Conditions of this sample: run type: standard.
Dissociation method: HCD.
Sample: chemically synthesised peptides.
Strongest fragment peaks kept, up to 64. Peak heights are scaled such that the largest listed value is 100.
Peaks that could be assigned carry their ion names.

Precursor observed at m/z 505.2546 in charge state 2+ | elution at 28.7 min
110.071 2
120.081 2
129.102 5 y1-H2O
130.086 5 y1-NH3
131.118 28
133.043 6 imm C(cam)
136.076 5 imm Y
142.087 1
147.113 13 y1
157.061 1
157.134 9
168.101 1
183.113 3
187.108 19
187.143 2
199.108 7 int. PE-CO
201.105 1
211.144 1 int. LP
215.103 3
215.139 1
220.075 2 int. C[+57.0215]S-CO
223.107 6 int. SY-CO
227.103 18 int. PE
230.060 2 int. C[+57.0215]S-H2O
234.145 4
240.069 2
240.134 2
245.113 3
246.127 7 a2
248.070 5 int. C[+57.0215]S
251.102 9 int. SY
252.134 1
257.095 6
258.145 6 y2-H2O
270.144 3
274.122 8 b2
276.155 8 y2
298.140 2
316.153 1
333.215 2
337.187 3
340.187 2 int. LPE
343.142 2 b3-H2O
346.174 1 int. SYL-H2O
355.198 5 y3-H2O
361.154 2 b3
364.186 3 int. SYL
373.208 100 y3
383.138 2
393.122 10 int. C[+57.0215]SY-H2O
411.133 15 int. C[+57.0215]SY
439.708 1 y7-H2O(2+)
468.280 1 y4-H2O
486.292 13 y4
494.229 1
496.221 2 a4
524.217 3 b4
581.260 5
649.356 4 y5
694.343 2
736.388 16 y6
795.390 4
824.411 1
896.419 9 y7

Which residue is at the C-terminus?
K, lysine.

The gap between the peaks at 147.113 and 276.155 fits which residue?
Subtraction gives 129.042, which matches the residue mass of glutamate (E) (129.043).

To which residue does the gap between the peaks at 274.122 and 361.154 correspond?
The peaks are 87.032 apart, matching serine (S) with residue mass 87.032.

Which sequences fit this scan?
LC[+57.0215]SYLPEK
Reliability: confident